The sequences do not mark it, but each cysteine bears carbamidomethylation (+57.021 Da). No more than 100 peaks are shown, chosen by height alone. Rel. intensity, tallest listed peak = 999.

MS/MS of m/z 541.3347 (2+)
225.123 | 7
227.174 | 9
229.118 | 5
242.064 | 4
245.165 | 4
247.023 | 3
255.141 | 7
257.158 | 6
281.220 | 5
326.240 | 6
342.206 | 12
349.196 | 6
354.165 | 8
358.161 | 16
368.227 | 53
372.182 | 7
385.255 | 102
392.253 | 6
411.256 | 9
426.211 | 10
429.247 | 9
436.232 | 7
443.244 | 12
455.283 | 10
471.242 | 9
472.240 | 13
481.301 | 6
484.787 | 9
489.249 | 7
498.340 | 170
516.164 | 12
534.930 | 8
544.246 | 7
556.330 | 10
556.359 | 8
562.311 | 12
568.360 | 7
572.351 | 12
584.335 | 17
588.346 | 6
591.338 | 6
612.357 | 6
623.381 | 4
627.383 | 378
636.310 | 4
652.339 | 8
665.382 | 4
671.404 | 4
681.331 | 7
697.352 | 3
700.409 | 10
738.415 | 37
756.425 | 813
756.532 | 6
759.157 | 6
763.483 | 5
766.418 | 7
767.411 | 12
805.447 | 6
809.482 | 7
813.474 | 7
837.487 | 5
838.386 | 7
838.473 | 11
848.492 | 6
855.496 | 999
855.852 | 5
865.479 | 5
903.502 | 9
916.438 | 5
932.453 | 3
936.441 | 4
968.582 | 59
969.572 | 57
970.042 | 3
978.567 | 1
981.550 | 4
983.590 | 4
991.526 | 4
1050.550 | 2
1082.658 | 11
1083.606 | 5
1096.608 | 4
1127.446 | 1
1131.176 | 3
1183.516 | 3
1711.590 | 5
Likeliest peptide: LLVEELPLR
Assignment confidence: very high
Chemical formula: C50H88N12O14
Calculated mass: 1080.6543 Da
Precursor mass error: +0.5 ppm
Matched intensity: 85%
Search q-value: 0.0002
Measured neutral mass: 1080.655 Da
Order not shown by the fragments: P7-R9
Ions assigned:
- b_2+, 227.17
- internal-VE, 229.12
- b_3+, 326.24
- internal-VEE, 358.16
- y_3-NH3+, 368.23
- y_3+, 385.26
- b_4+, 455.28
- internal-LVEE, 471.24
- y_8++, 484.79
- y_4+, 498.34
- a_5+, 556.33
- b_5+, 584.34
- y_5+, 627.38
- y_6-H2O+, 738.42
- y_6+, 756.43
- y_7-H2O+, 837.49
- y_7-NH3+, 838.47
- y_7+, 855.50
- y_8+, 968.58

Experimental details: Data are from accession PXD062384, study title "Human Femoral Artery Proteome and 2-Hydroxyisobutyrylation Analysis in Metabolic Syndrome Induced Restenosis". Material from Homo sapiens was analysed. The protease used was trypsin. The spectra were recorded on timsTOF Pro. Where isotope peaks gave a fragment's charge, it was converted to its singly charged m/z.